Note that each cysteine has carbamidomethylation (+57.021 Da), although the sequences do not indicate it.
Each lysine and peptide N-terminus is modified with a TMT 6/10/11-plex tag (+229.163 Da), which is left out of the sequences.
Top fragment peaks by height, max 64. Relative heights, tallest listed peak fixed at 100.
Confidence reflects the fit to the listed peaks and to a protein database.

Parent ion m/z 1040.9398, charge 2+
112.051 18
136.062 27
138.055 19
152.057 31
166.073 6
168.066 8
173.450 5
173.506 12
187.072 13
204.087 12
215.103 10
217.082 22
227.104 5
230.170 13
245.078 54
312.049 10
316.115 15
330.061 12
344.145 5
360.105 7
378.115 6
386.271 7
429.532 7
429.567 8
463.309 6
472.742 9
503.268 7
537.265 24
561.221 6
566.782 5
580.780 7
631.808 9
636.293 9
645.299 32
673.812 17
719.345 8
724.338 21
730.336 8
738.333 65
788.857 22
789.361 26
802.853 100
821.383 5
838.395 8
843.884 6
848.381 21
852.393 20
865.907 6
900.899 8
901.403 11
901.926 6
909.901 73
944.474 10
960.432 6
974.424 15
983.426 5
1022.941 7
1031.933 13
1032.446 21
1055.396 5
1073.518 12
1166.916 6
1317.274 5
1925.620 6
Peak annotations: 378.115 = y3+ +DED, 386.271 = b1+ +R, 944.474 = b9+, 472.742 = b9++, 1073.518 = b10+ +E, 537.265 = b10++, 580.780 = b11++ +S, 645.299 = b12++ +E, 673.812 = b13++ +G, 738.333 = b14++ +E, 802.853 = b15++ +E, 852.393 = b16++ +V, 909.901 = b17++ +D, 974.424 = b18++ +E, 245.078 = y2-H2O+, 360.105 = y3-H2O+, 636.293 = b12-H2O++, 900.899 = b17-H2O++, 1031.933 = precursor-H2O++, 187.072 = internal GE, 215.103 = internal VD, 217.082 = internal ES, 316.115 = internal GEE, 344.145 = internal EVD, 230.170 = whole tag, 901.403 = b17-H2O++ isotope
Proposed peptides:
#1 RGGGSGGGEESEGEEVDED [99%]
Formula: C77[13C]4H126N23[15N]O40
Calculated monoisotopic mass: 2079.8668 Da
Precursor mass error: -0.8 ppm
Explained intensity: 58%
Cleavages seen: 11 of 18
From protein: Transcriptional regulator protein Pur-beta (PURB, Q96QR8)
Order not shown by the fragments: G2-E9

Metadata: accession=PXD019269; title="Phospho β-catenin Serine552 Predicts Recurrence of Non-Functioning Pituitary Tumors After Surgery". Sample: Homo sapiens. Sample conditions: material: pituitary tumour tissue; clinical group: non-functioning pituitary tumour; extract: TiO2 phosphopeptide enrichment; tmt channels: non-invasive/non-recurrent (126), invasive (127, 129), recurrent (130); fraction: bRPLC fraction 6. The enzyme used for digestion was trypsin. Mass spectrometer LTQ Orbitrap, fragmentation HCD.